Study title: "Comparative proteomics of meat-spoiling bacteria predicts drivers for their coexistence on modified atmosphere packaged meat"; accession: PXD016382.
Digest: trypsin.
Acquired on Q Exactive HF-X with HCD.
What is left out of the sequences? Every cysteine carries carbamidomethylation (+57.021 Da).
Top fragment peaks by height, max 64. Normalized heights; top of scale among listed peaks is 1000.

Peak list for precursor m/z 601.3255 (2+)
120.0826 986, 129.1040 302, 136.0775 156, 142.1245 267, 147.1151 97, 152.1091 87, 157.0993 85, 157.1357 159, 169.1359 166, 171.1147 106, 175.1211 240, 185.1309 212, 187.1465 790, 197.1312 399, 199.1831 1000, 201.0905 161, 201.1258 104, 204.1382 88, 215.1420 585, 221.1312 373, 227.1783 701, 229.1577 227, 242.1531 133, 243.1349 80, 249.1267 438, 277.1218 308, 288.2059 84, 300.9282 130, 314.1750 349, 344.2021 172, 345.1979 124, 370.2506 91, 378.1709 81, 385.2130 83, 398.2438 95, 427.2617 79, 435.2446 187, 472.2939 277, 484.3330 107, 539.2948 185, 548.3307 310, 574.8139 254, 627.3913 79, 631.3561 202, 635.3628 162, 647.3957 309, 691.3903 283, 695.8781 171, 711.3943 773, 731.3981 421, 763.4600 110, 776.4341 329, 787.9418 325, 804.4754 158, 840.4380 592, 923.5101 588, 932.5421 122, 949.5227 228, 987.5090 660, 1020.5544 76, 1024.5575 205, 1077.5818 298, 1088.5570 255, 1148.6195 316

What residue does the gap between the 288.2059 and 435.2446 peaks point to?
The peaks are 147.0387 apart, matching methionine (M) with oxidation with residue mass 147.0354.

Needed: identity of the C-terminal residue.
Arginine [R].

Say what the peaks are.
ion	m/z
imm. F	120.0826
imm. Y	136.0775
y1	175.1211
a2	187.1465
b2-18	197.1312
b2	215.1420
y2	288.2059
b3-18	344.2021
TFE internal	378.1709
y3	435.2446
y4-64	484.3330
y4	548.3307
y5-64	647.3957
y5	711.3943
y6-64	776.4341
y6	840.4380
y7-64	923.5101
y7	987.5090
y8-64	1024.5575
y8	1088.5570

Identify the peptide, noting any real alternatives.
1. ITFEYIM[Oxidation]LR - 99%
Another precursor seems to contribute: ILIAEIAGAGEKYPLSR (3+, m/z 601.02): b2 227.1783, y4 472.2939, y5 635.3628, y6 763.4600, y8 949.5227, y9 1020.5544, y10 1077.5818, y11 1148.6195